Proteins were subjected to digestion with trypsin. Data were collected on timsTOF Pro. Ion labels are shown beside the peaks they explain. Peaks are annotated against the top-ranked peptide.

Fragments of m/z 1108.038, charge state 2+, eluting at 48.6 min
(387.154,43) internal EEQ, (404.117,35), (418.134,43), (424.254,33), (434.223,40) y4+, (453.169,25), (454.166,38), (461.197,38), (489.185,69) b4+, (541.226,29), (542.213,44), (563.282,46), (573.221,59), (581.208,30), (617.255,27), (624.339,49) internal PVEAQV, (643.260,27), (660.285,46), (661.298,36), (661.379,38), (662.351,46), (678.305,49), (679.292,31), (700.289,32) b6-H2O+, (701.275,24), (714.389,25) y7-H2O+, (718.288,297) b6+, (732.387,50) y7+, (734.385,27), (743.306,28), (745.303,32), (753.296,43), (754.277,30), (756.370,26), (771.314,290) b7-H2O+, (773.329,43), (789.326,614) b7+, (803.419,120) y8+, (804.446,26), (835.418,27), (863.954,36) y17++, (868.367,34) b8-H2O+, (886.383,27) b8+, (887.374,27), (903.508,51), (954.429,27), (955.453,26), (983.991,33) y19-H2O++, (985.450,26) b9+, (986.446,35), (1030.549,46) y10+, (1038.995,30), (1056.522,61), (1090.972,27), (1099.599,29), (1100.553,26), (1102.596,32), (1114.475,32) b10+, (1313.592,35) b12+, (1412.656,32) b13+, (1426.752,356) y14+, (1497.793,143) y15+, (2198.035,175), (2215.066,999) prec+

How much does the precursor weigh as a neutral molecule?
2214.061 Da [(m/z − 1.00728) × 2].

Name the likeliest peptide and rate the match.
TEEEQTAPVEAQVAAVQEGTK
Assignment confidence: 99%

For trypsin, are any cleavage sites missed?
No, none.

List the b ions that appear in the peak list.
b4, b6, b7, b8, b9, b10, b12 and b13.

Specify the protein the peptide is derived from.
Ladderlectin-like (LOC106574350, A0A1S3MRH8, Salmo salar), residues 33 to 53 (other genes whose proteins hold it: 2).

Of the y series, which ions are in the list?
y4, y7, y8, y10, y14, y15 and y17.